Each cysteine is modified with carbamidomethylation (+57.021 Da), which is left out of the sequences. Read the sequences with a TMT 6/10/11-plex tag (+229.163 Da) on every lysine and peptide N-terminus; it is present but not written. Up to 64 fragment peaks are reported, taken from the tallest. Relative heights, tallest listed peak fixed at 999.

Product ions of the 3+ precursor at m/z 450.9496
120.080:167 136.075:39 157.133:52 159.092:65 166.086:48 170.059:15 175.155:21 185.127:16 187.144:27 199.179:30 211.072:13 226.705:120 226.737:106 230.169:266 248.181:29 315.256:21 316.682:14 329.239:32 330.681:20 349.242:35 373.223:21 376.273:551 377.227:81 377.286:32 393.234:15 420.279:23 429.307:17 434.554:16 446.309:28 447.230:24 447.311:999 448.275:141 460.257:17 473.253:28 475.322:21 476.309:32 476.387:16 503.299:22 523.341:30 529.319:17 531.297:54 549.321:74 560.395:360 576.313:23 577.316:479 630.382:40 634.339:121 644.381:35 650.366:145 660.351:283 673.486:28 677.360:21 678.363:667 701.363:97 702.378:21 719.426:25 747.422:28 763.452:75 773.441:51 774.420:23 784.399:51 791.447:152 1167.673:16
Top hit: FAETLLAK
Chance of being right: 99%
Mods: only the fixed ones | Calculated monoisotopic mass: 1349.8324 Da | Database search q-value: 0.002 | Observed mass: 1349.827 Da
Annotation:
120.080 167 imm F
136.075 39 ?
157.133 52 internal LA-CO
159.092 65 ?
166.086 48 ?
170.059 15 ?
175.155 21 ?
185.127 16 internal LA
187.144 27 ?
199.179 30 ?
211.072 13 ?
226.705 120 ?
226.737 106 ?
230.169 266 intact tag
248.181 29 ?
315.256 21 ?
316.682 14 ?
329.239 32 ?
330.681 20 ?
349.242 35 a1+
373.223 21 ?
376.273 551 y1+
377.227 81 ?
377.286 32 ?
393.234 15 ?
420.279 23 a2+
429.307 17 y2-H2O+
434.554 16 ?
446.309 28 ?
447.230 24 ?
447.311 999 y2+
448.275 141 b2+
460.257 17 ?
473.253 28 ?
475.322 21 ?
476.309 32 ?
476.387 16 ?
503.299 22 ?
523.341 30 ?
529.319 17 ?
531.297 54 ?
549.321 74 a3+
560.395 360 y3+
576.313 23 ?
577.316 479 b3+
630.382 40 ?
634.339 121 ?
644.381 35 ?
650.366 145 a4+
660.351 283 b4-H2O+
673.486 28 ?
677.360 21 ?
678.363 667 b4+
701.363 97 ?
702.378 21 ?
719.426 25 ?
747.422 28 ?
763.452 75 a5+
773.441 51 b5-H2O+
774.420 23 ?
784.399 51 ?
791.447 152 b5+
1167.673 16 ?

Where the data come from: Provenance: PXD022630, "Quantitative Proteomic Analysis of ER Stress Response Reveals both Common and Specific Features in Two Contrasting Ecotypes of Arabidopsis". Origin (species): Arabidopsis thaliana. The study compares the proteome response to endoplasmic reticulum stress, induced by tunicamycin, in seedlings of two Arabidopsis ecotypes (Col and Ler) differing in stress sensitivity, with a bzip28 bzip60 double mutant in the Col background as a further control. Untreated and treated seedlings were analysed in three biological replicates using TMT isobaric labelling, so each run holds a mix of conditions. Experimental condition: material: whole seedlings. The peptides result from digestion with trypsin. The peptide ions were fragmented by HCD; the mass spectrometer was Q Exactive.